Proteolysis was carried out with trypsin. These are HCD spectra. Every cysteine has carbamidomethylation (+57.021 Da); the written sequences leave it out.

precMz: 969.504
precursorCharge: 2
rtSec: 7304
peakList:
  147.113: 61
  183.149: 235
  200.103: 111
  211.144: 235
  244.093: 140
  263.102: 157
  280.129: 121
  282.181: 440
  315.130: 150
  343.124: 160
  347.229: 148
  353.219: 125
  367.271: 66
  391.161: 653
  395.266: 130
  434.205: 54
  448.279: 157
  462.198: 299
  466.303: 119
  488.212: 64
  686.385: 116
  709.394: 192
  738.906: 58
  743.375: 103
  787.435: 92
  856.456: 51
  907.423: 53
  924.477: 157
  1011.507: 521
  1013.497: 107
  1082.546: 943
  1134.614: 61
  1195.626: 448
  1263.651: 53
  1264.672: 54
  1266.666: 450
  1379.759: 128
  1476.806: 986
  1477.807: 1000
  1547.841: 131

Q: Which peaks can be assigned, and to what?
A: 147.113 y1, 183.149 int PL-CO, 200.103 int QA, 211.144 int PL, 244.093 int DQ, 263.102 b2, 282.181 int APL, 315.130 int DQA, 347.229 y3, 353.219 int APLA, 391.161 b3, 395.266 int PLAI, 434.205 a4, 448.279 y4, 462.198 b4, 466.303 int PLAIA, 709.394 y6, 738.906 y14 2+, 743.375 b7, 856.456 b8, 924.477 y8, 1011.507 y9, 1082.546 y10, 1195.626 y11, 1266.666 y12, 1379.759 y13, 1476.806 y14, 1477.807 y14 M+1, 1547.841 y15

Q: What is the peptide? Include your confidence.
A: FDQAPLAIASSQNFTSIK (confidence 99%)